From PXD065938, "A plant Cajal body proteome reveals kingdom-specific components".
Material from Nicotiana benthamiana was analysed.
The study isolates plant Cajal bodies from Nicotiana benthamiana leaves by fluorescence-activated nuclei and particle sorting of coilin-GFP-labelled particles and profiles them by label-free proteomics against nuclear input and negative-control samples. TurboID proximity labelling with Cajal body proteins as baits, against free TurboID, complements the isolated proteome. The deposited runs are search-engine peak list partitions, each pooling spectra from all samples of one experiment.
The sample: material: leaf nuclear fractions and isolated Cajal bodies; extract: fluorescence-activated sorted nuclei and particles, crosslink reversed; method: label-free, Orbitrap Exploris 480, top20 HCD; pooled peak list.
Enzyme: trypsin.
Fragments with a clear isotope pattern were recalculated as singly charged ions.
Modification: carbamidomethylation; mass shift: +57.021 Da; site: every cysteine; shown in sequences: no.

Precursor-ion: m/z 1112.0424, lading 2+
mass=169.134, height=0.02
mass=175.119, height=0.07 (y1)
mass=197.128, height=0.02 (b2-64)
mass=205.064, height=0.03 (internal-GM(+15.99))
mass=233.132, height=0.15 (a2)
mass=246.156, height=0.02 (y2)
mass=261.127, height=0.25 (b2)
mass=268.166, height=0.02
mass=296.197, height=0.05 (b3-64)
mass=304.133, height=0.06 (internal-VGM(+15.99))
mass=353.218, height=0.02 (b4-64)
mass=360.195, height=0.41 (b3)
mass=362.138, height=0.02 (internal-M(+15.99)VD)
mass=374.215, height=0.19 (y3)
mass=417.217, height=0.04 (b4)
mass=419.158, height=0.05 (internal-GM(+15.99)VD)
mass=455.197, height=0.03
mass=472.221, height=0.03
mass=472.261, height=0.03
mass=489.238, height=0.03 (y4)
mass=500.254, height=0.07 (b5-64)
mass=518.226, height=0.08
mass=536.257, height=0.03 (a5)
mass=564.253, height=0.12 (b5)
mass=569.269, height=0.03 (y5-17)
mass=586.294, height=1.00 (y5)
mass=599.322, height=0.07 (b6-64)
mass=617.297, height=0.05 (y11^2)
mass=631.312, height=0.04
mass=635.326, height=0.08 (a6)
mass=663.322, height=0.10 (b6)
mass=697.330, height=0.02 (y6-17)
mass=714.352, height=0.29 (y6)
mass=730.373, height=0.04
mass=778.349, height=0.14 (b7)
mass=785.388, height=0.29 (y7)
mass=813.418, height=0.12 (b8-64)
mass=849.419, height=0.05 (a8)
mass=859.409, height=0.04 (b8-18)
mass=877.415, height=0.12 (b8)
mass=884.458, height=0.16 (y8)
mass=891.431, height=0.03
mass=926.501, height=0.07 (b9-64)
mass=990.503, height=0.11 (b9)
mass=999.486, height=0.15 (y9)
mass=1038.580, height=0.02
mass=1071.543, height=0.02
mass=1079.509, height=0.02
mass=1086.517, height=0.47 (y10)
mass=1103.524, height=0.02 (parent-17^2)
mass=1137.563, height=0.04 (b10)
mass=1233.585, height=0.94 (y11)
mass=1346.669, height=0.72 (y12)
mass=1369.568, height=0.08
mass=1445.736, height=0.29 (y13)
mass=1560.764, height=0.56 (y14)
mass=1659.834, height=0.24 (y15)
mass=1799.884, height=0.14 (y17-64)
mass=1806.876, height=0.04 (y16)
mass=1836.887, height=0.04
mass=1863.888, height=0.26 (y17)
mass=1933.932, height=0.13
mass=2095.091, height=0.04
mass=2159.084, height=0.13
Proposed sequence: M(+15.99)LVGM(+15.99)VDVIFSDVAQPDQAR (99%)
Intensity explained: 91%; Backbone bonds with an ion: 18 of 19; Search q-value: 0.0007; Observed mass: 2222.070 Da; Stretches of unproven order: M1-L2